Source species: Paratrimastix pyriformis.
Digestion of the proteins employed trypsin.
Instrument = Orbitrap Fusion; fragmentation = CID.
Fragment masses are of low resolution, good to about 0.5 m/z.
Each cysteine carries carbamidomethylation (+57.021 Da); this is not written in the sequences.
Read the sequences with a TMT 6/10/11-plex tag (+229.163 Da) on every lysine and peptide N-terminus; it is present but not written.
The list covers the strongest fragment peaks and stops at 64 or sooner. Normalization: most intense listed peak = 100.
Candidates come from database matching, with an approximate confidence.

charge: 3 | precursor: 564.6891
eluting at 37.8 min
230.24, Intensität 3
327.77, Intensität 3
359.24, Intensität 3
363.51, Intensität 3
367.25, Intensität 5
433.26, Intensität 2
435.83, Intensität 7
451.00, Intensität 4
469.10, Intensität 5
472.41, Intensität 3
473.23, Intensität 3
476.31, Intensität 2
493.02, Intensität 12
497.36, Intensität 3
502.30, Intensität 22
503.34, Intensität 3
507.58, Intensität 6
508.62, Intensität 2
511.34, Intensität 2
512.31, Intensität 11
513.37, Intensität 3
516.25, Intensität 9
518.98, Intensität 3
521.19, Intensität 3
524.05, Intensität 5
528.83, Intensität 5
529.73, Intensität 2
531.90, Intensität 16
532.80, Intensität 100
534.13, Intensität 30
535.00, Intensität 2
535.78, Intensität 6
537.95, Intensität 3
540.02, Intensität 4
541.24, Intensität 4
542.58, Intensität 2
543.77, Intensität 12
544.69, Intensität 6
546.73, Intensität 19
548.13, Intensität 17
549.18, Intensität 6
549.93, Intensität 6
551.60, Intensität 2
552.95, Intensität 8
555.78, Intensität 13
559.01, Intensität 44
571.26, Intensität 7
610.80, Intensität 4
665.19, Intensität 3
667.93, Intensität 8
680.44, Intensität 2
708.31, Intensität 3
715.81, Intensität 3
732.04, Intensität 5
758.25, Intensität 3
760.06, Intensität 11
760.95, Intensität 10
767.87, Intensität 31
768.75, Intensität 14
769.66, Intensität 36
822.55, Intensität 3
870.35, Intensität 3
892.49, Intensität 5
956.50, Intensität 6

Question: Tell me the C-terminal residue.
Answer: K, that is, lysine.

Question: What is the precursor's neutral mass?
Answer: Applying (m/z − 1.00728) × 3 yields 1691.045 Da.

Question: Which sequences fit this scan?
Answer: ELVHNHKK, probability 0.99

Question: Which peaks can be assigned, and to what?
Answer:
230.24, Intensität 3 n/a
327.77, Intensität 3 n/a
359.24, Intensität 3 n/a
363.51, Intensität 3 n/a
367.25, Intensität 5 n/a
433.26, Intensität 2 n/a
435.83, Intensität 7 n/a
451.00, Intensität 4 n/a
469.10, Intensität 5 n/a
472.41, Intensität 3 b2+
473.23, Intensität 3 n/a
476.31, Intensität 2 n/a
493.02, Intensität 12 y4++
497.36, Intensität 3 n/a
502.30, Intensität 22 n/a
503.34, Intensität 3 n/a
507.58, Intensität 6 n/a
508.62, Intensität 2 n/a
511.34, Intensität 2 n/a
512.31, Intensität 11 n/a
513.37, Intensität 3 n/a
516.25, Intensität 9 n/a
518.98, Intensität 3 n/a
521.19, Intensität 3 n/a
524.05, Intensität 5 n/a
528.83, Intensität 5 n/a
529.73, Intensität 2 n/a
531.90, Intensität 16 n/a
532.80, Intensität 100 n/a
534.13, Intensität 30 n/a
535.00, Intensität 2 n/a
535.78, Intensität 6 n/a
537.95, Intensität 3 n/a
540.02, Intensität 4 n/a
541.24, Intensität 4 n/a
542.58, Intensität 2 n/a
543.77, Intensität 12 n/a
544.69, Intensität 6 n/a
546.73, Intensität 19 n/a
548.13, Intensität 17 n/a
549.18, Intensität 6 n/a
549.93, Intensität 6 n/a
551.60, Intensität 2 n/a
552.95, Intensität 8 n/a
555.78, Intensität 13 n/a
559.01, Intensität 44 parent-H2O+++
571.26, Intensität 7 b3+
610.80, Intensität 4 n/a
665.19, Intensität 3 n/a
667.93, Intensität 8 n/a
680.44, Intensität 2 n/a
708.31, Intensität 3 b4+
715.81, Intensität 3 n/a
732.04, Intensität 5 n/a
758.25, Intensität 3 n/a
760.06, Intensität 11 n/a
760.95, Intensität 10 n/a
767.87, Intensität 31 n/a
768.75, Intensität 14 n/a
769.66, Intensität 36 n/a
822.55, Intensität 3 b5+
870.35, Intensität 3 n/a
892.49, Intensität 5 n/a
956.50, Intensität 6 n/a

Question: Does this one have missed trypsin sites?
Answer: missed=1; after K7.

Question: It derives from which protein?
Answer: 40S ribosomal protein S6 (PAPYR_10162, A0ABQ8UC79), residues 207 to 214.

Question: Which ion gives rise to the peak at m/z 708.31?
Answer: m/z 708.31 is b4+: the first 4 residues (ELVH), charge 1+.

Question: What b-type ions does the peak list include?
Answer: b2, b3, b4 and b5.